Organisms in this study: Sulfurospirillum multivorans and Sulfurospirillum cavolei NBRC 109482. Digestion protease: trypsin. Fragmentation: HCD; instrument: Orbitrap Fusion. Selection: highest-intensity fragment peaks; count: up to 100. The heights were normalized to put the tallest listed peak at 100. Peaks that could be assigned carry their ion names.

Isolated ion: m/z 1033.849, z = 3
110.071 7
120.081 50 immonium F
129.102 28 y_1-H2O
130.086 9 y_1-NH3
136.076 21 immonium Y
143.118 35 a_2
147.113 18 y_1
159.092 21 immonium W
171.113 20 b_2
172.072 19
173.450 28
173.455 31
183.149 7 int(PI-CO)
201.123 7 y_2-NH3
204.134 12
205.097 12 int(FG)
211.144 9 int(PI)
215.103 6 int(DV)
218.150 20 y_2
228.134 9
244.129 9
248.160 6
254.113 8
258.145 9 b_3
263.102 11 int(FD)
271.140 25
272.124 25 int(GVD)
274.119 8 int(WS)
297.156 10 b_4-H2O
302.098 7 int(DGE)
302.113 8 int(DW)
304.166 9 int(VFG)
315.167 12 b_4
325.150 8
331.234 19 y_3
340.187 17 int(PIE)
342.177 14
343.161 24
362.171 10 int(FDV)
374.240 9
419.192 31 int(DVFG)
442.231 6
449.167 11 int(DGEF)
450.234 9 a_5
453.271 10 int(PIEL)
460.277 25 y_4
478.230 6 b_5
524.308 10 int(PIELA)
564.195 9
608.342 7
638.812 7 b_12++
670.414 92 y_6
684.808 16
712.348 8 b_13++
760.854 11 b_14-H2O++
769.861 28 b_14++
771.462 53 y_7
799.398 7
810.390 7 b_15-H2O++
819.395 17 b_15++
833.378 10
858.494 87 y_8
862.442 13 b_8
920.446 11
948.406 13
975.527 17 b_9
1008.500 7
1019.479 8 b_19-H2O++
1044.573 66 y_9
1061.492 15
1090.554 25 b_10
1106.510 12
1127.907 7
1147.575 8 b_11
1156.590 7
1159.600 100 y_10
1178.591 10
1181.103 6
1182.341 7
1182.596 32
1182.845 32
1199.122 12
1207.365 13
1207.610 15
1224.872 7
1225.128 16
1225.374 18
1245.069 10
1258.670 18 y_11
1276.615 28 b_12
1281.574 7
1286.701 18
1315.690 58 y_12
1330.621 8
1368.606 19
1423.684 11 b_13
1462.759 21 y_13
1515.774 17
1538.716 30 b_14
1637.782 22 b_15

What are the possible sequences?
GISGYLDRIDGEFDVFGVDWSTPIELAK (confidence 99%)

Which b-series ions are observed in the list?
b2, b3, b4, b5, b8, b9, b10, b11, b12, b13, b14 and b15.

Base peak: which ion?
The ion y_10 gives the peak at m/z 1159.600; it corresponds to the last 10 residues (DWSTPIELAK), charge 1+.

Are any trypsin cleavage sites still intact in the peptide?
1 missed, following R8.